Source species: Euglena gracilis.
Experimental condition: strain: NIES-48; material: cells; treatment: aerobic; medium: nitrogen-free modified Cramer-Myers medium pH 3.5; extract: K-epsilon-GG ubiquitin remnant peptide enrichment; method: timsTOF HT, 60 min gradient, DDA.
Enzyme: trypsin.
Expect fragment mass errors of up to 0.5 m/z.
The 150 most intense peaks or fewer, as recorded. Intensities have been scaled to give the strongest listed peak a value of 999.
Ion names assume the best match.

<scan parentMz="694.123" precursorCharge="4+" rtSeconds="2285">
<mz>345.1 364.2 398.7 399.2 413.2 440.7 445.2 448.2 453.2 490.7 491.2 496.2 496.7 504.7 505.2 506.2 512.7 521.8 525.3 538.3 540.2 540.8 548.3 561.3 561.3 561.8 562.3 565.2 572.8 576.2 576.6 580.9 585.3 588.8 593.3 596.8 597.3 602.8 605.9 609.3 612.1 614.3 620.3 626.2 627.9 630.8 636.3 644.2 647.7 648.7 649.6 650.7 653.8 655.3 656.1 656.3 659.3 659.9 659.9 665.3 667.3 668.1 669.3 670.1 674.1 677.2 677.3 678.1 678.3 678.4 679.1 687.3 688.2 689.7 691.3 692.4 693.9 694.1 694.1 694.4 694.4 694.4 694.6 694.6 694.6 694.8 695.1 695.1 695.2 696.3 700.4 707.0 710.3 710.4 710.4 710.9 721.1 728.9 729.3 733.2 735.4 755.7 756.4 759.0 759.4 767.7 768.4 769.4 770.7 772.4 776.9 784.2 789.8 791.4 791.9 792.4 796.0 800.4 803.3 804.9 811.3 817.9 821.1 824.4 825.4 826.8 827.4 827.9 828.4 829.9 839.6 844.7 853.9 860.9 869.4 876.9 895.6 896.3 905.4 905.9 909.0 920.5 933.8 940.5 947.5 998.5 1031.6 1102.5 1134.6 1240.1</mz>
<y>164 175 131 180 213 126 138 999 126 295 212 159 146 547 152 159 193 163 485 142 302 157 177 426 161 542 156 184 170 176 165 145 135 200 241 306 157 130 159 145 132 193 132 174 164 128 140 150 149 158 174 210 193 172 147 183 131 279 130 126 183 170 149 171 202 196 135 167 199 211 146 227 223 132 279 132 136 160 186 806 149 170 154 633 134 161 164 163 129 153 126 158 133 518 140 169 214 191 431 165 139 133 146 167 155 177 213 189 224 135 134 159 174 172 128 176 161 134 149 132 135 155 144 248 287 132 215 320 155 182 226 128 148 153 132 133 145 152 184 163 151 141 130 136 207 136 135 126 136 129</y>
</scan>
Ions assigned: 792.4 (y(7)) | 920.5 (y(8) +Q) | 687.3 (b(6)) | 824.4 (b(7) +H) | 448.2 (b(8)++ +A) | 504.7 (b(9)++ +L) | 561.8 (b(10)++ +L) | 596.8 (b(11)++ +A) | 678.4 (b(12)++ +Y) | 729.3 (b(13)++ +T) | 540.2 (b(5)-H2O) | 710.4 (y(13)++ or b(19)+++)
Matches:
#1 DGQTREHALLAYTLGVKQM(+15.99)IVATNK	firm
Elemental formula: C120H201N35O38S | Calculated mass: 2772.4592 Da | Matched intensity: 16% | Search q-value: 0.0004 | Observed mass: 2772.463 Da | Order taken from the database: D1-E6, L14-K17, M19-K25